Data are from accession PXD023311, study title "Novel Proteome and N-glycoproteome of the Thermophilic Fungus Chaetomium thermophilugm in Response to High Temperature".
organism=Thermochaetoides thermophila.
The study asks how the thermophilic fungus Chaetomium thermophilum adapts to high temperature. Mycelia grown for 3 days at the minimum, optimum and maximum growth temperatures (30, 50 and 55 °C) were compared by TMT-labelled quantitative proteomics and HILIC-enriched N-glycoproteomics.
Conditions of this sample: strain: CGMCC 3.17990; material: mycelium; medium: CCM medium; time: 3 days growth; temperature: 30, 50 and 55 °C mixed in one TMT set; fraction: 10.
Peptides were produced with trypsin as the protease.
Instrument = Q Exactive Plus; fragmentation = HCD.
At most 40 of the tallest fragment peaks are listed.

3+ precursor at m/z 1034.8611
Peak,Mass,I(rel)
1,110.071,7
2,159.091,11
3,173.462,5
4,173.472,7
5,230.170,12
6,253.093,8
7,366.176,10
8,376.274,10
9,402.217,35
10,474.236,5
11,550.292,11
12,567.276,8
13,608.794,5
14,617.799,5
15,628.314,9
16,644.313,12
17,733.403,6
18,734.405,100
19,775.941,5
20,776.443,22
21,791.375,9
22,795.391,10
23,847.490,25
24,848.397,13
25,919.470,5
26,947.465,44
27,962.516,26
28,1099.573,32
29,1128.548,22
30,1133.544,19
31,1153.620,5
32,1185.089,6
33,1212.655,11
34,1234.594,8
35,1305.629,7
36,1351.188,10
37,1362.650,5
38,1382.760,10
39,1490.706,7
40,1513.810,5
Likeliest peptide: [TMT6plex]-GDPEYGVWTAGQVMGLIHDIPTC[Carbamidomethyl]K[TMT6plex]
Estimated confidence: firm, 99%
Other possibilities: -
Mods: a TMT 6/10/11-plex tag on the N-terminus, carbamidomethylation on C23 and a TMT 6/10/11-plex tag on K24 | Theoretical neutral mass: 3101.5720 Da | Mass error: -3.4 ppm | Matched intensity: 84% | From protein: Uncharacterized protein (CTHT_0042410, G0SAI5) | Residues: 251-274 | Species: Chaetomium thermophilum | Order not fixed by the main ion series: G1-D2, P3-E4, G15-L16, P21-C23
Interpreted peaks: 376.274 y1 +K[TMT6plex], 734.405 y4 +PTC[Carbamidomethyl], 847.490 y5 +I, 962.516 y6 +D, 1099.573 y7 +H, 550.292 y7^2, 1212.655 y8 +I, 1382.760 y10 +GL, 1513.810 y11 +M, 1351.188 y22^2, 402.217 b2 +[TMT6plex]-GD, 628.314 b4 +PE, 791.375 b5 +Y, 848.397 b6 +G, 947.465 b7 +V, 1133.544 b8 +W, 1234.594 b9 +T, 1305.629 b10 +A, 1362.650 b11 +G, 1490.706 b12 +Q, 1128.548 b19^2, 1185.089 b20^2 +I, 919.470 a7, 253.093 int(HD), 366.176 int(IHD), 110.071 H immonium, 159.091 W immonium, 230.170 cleaved tag